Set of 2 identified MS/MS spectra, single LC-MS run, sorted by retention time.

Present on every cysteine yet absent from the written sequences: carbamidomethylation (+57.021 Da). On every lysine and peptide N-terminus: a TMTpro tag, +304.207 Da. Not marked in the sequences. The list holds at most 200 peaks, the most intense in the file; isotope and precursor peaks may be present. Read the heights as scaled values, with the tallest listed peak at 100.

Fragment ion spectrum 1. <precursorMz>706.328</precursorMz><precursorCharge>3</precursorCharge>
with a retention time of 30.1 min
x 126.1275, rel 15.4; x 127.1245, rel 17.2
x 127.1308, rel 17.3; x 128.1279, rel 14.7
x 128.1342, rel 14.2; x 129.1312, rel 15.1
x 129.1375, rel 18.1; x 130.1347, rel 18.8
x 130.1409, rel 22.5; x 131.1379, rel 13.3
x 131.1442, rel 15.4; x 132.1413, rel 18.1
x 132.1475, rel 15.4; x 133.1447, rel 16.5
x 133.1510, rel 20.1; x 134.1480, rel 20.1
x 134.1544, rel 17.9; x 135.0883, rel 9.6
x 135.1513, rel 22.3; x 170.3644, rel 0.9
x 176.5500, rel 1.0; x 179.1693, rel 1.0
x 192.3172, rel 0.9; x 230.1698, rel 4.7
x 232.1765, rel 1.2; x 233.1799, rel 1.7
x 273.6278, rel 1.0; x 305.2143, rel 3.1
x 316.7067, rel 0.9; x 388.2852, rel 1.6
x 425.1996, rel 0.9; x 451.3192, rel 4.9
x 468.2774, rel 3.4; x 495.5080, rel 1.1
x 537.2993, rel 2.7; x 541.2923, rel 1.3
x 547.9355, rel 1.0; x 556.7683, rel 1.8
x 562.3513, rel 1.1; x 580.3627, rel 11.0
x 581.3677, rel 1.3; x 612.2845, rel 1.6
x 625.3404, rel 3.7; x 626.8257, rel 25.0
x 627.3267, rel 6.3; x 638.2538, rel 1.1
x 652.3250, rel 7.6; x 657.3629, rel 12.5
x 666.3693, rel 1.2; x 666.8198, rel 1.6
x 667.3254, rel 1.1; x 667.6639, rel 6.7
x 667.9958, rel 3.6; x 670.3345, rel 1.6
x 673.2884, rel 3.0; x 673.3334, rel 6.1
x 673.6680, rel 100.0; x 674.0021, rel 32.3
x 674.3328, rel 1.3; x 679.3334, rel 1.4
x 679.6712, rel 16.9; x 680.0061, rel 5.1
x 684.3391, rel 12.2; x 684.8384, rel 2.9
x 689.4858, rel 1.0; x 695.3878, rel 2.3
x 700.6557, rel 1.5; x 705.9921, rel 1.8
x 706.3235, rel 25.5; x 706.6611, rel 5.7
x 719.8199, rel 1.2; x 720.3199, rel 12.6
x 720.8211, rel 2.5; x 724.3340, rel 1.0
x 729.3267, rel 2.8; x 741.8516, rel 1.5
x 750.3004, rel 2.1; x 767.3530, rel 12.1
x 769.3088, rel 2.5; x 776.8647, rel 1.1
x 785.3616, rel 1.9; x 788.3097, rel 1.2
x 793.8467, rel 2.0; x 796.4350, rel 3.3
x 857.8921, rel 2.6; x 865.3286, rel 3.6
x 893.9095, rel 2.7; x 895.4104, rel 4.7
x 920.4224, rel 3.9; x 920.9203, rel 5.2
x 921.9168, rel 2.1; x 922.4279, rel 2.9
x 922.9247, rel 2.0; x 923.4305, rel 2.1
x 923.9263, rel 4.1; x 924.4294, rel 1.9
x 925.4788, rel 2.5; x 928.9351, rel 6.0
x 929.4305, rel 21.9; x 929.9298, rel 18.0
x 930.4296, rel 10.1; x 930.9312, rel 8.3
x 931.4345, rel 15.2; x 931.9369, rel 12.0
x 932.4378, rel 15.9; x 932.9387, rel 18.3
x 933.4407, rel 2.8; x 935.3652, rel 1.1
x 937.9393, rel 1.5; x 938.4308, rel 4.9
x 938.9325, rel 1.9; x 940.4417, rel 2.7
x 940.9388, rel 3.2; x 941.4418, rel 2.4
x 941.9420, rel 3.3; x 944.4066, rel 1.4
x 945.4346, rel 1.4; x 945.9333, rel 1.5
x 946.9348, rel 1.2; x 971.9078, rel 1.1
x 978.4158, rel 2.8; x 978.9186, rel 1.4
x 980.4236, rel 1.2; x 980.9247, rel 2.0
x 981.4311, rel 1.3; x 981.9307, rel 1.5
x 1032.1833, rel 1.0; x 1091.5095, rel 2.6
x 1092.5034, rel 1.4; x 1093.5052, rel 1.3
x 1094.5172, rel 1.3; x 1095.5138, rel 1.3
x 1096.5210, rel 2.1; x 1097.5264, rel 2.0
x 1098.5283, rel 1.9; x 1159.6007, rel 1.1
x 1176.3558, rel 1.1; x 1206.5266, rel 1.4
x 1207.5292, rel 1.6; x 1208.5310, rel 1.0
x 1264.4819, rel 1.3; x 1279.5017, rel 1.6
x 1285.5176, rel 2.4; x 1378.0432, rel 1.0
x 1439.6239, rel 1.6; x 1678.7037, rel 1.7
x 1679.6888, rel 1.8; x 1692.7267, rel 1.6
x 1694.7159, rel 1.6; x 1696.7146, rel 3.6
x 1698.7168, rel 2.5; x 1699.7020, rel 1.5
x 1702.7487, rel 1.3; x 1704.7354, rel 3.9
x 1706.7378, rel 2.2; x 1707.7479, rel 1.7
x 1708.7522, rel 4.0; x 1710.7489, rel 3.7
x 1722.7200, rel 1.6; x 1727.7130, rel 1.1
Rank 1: YS(ph)DDGNRETDEK (confidence 99%)
Molecular formula: C72[13C]14H136N19[15N]4O36P
Calculated monoisotopic mass: 2115.9607 Da
Intensity explained: 62%
Bonds covered: 10 of 11
Protein match: RAB11-binding protein RELCH (RELCH, Q9P260)
Order not fixed by the main ion series: G5-N6
What each peak is:
126.1275	tag reporter
127.1245	tag reporter
127.1308	tag reporter
128.1279	tag reporter
128.1342	tag reporter
129.1312	tag reporter
129.1375	tag reporter
130.1347	tag reporter
130.1409	tag reporter
131.1379	tag reporter
131.1442	tag reporter
132.1413	tag reporter
132.1475	tag reporter
133.1447	tag reporter
133.1510	tag reporter
134.1480	tag reporter
134.1544	tag reporter
135.1513	tag reporter
305.2143	whole tag
451.3192	y1
468.2774	b1
537.2993	b2-H3PO4
541.2923	y6²⁺
562.3513	y2-H2O
580.3627	y2
581.3677	y2 13C
612.2845	b8-H3PO4²⁺
626.8257	y8²⁺
627.3267	y8²⁺ 13C
652.3250	b3-H3PO4
673.6680	p-H3PO4³⁺
674.0021	p-H3PO4³⁺ 13C
674.3328	p-H3PO4³⁺ 13C2
684.3391	y9²⁺
684.8384	y9²⁺ 13C
695.3878	y3
700.6557	p-NH3³⁺
706.3235	p³⁺
706.6611	p³⁺ 13C
720.3199	b10-H3PO4²⁺
720.8211	b10-H3PO4²⁺ 13C
741.8516	y10²⁺
750.3004	b3
767.3530	b4-H3PO4
769.3088	b10²⁺
796.4350	y4
865.3286	b4
925.4788	y5
1439.6239	b10-H3PO4

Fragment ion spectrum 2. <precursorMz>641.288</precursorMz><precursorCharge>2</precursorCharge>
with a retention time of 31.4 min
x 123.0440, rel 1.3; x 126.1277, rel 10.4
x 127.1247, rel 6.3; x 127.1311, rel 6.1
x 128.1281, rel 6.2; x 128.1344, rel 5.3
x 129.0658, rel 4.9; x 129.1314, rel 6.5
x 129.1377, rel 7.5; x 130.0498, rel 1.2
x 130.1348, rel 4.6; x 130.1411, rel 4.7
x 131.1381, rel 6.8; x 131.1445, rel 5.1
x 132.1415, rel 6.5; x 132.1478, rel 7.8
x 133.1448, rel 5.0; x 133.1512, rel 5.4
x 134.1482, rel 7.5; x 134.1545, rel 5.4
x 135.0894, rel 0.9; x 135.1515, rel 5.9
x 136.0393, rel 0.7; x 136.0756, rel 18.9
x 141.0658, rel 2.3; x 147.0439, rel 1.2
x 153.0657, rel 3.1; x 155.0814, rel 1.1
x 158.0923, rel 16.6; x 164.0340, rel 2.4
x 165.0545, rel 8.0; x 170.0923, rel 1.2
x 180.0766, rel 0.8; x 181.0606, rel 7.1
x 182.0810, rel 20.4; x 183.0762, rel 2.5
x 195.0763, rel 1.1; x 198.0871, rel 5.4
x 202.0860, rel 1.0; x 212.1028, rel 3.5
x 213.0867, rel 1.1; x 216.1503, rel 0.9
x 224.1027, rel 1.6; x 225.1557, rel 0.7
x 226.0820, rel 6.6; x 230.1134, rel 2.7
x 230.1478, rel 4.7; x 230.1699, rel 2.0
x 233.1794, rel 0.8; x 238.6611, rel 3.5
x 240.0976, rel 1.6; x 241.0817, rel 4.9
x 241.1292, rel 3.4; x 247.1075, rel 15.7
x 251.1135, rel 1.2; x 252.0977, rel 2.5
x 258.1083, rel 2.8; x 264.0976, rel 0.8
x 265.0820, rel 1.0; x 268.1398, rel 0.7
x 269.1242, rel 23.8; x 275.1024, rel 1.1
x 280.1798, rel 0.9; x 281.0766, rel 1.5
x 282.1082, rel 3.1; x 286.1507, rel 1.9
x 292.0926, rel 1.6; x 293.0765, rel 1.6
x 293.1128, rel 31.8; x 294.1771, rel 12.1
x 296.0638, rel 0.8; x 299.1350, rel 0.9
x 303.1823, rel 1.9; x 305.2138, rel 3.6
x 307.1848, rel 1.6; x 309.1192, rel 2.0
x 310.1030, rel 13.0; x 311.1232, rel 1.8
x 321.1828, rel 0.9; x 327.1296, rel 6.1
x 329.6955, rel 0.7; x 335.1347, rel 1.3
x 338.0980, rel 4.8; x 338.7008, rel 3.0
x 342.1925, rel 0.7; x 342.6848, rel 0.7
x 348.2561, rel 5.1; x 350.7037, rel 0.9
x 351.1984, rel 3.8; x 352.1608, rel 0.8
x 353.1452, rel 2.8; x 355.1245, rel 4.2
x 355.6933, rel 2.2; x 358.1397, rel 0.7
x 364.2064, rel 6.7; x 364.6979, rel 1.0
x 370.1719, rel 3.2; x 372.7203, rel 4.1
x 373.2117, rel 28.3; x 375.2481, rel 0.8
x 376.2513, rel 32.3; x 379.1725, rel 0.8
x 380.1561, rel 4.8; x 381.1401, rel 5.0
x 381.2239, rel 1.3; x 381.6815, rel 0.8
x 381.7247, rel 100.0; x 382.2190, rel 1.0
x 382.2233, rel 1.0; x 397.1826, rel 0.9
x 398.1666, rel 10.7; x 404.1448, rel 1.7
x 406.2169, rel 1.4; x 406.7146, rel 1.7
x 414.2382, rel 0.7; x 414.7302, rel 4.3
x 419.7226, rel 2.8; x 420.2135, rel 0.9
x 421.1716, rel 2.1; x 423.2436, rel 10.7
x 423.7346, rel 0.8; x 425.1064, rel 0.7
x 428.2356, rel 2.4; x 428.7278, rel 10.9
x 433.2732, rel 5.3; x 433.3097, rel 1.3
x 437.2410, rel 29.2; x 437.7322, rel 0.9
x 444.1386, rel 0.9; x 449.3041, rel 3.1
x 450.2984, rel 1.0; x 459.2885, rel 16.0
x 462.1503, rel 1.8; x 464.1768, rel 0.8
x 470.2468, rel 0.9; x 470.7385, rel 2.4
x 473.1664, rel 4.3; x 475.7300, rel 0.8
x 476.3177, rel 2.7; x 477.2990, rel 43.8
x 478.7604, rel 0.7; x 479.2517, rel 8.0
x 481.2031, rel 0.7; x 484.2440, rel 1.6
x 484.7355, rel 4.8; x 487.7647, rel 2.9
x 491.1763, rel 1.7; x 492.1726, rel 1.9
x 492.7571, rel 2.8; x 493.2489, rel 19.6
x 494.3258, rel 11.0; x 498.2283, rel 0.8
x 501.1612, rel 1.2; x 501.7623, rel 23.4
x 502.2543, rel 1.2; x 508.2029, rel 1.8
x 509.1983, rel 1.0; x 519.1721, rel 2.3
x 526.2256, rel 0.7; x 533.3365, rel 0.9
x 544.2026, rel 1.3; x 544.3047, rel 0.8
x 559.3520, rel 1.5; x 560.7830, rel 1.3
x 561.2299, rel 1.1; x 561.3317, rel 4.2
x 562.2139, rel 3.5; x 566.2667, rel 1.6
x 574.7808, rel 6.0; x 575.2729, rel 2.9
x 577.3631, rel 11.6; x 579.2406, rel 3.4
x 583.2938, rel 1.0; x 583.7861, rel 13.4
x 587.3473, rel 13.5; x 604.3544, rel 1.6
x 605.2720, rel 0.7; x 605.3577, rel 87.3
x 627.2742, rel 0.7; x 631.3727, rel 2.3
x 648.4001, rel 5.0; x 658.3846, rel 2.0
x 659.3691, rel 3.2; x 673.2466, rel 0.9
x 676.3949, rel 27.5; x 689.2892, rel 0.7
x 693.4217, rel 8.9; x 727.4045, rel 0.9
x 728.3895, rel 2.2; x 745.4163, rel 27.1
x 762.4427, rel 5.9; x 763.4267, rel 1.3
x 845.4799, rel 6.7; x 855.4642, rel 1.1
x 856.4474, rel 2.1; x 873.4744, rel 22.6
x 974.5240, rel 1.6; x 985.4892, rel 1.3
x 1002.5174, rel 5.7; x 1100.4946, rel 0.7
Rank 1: ATQAS(ph)QEY (confidence 99%)
Molecular formula: C45[13C]7H82N11[15N]2O22P
Calculated monoisotopic mass: 1280.5611 Da
Intensity explained: 44%
Bonds covered: 6 of 7
Protein match: Histone H2AX (H2AX, P16104)
Order not fixed by the main ion series: S5-Q6
What each peak is:
126.1277	tag reporter
127.1247	tag reporter
127.1311	tag reporter
128.1281	tag reporter
128.1344	tag reporter
129.1314	tag reporter
129.1377	tag reporter
130.1348	tag reporter
130.1411	tag reporter
131.1381	tag reporter
131.1445	tag reporter
132.1415	tag reporter
132.1478	tag reporter
133.1448	tag reporter
133.1512	tag reporter
134.1482	tag reporter
134.1545	tag reporter
135.1515	tag reporter
136.0756	Imm-Y
182.0810	y1
293.1128	y2-H2O
305.2138	whole tag
311.1232	y2
348.2561	a1
376.2513	b1
421.1716	y3-H2O
425.1064	int. S(ph)QE
449.3041	a2
459.2885	b2-H2O
477.2990	b2
508.2029	y4-H3PO4
577.3631	a3
579.2406	y5-H3PO4
587.3473	b3-H2O
605.3577	b3
648.4001	a4
658.3846	b4-H2O
659.3691	b4-NH3
676.3949	b4
745.4163	b5-H3PO4
873.4744	b6-H3PO4
1002.5174	b7-H3PO4
1100.4946	b7

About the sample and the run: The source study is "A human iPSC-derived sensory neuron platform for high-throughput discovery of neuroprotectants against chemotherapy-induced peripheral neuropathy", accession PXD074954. Sampled organism(s): Homo sapiens. Cleaved with trypsin. Tandem mass spectra were obtained on Orbitrap Ascend by means of HCD fragmentation.